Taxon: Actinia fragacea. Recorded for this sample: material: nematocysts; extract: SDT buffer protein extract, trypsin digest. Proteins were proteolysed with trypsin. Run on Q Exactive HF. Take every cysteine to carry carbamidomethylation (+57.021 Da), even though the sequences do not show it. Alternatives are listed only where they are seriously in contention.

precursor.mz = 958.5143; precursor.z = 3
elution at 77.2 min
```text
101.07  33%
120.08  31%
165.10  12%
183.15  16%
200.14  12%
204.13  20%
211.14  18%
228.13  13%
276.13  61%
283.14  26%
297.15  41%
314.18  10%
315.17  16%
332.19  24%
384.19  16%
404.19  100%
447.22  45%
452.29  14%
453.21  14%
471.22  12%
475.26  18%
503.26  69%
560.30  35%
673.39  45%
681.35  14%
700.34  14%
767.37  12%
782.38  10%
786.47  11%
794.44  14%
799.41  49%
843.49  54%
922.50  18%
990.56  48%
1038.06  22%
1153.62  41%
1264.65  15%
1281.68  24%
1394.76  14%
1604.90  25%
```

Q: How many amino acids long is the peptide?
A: Its length is 26 residues.

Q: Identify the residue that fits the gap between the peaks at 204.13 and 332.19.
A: A residue mass of 128.06, that of glutamine (Q), matches the observed gap of 128.06.

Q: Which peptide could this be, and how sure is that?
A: FQQVPAQPGQTSPLLQYFGILLDQGK - almost certain

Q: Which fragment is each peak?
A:
y2 204.13
y3 332.19
y4 447.22
y5 560.30
y6 673.39
y7 786.47
y8 843.49
y9 990.56
y10 1153.62
y11 1281.68
y12 1394.76
y14 1604.90
y19++ 1038.06
b2 276.13
b3 404.19
b4 503.26
b7 799.41
y3-H2O 314.18
y3-NH3 315.17
y11-NH3 1264.65
y14-NH3++ 794.44
b7-NH3 782.38
a4 475.26
internal PL-CO 183.15
internal QV-CO 200.14
internal PL 211.14
internal QV 228.13
internal QPG 283.14
internal PAQ 297.15
internal PGQT 384.19
internal PLLQ 452.29
internal PGQTS 471.22
imm Q 101.07
imm F 120.08

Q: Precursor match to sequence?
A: The calculated value is m/z 958.5114, and the resulting error is +3.0 ppm.

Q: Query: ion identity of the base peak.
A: Ion b3 is the peak at m/z 404.19: the first 3 residues (FQQ), charge 1+.